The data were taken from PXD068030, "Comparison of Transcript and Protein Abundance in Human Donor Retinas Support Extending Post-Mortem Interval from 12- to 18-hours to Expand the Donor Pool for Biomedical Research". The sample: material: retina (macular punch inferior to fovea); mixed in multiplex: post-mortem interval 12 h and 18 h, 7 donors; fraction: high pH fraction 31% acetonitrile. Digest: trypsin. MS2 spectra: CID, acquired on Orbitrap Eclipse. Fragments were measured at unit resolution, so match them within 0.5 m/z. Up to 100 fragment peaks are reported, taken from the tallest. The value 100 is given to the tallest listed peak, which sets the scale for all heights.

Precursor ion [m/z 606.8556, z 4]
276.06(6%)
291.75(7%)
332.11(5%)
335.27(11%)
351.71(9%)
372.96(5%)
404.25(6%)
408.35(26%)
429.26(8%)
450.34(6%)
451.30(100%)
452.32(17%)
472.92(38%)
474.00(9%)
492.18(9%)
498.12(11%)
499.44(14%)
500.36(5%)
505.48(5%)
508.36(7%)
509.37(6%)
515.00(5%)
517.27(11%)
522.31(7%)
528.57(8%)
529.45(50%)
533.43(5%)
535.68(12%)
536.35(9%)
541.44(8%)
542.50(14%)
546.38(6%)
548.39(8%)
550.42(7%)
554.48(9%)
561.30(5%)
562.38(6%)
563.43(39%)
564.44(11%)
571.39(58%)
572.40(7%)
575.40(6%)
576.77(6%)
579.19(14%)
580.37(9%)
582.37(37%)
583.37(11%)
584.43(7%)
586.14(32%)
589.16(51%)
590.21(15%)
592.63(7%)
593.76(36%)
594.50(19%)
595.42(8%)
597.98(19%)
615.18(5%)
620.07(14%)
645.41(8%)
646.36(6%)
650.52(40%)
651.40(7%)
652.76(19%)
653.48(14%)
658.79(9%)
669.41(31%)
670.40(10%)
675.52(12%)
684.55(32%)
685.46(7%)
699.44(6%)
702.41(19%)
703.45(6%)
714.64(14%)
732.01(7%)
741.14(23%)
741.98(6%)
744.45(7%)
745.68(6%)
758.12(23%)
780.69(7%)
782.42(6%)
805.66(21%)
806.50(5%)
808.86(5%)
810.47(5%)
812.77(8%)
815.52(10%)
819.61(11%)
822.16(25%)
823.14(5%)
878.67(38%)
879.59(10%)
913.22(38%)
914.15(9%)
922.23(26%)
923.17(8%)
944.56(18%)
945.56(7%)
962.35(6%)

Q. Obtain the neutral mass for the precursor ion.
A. In daltons, 2423.393, from (m/z − 1.00728) × 4.

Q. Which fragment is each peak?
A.
451.30  y1 +K(+304.21)
582.37  y2 +M
669.41  y3 +S
335.27  y3²⁺
782.42  y4 +L
563.43  y7²⁺ +QSQ
620.07  y8²⁺ +L
684.55  y9²⁺ +E
741.14  y10²⁺ +I
805.66  y11²⁺ +E
404.25  b1 +(+304.21)-V
517.27  b2 +L
645.41  b3 +Q
702.41  b4 +G
815.52  b5 +L
944.56  b6 +E
593.76  b8²⁺ +IE
650.52  b9²⁺ +L
714.64  b10²⁺ +Q
758.12  b11²⁺ +S
822.16  b12²⁺ +Q
878.67  b13²⁺ +L
922.23  b14²⁺ +S
913.22  b14-H2O²⁺
499.44  y6²⁺ or b2-H2O
452.32  y1 M+1
583.37  y2 M+1
670.40  y3 M+1
703.45  b4 M+1
945.56  b6 M+1

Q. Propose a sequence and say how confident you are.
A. (+304.21)-VLQGLEIELQSQLSMK(+304.21), probability 99%

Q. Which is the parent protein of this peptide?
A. Keratin, type I cytoskeletal 16 (KRT16, P08779), residues 339 to 354.

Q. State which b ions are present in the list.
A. b1, b2, b3, b4, b5, b6, b8, b9, b10, b11, b12, b13 and b14.

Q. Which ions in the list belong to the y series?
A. y1, y2, y3, y4, y7, y8, y9, y10 and y11.

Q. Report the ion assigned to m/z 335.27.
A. Assignment for m/z 335.27: y3²⁺, i.e. the last 3 residues (SMK), charge 2+.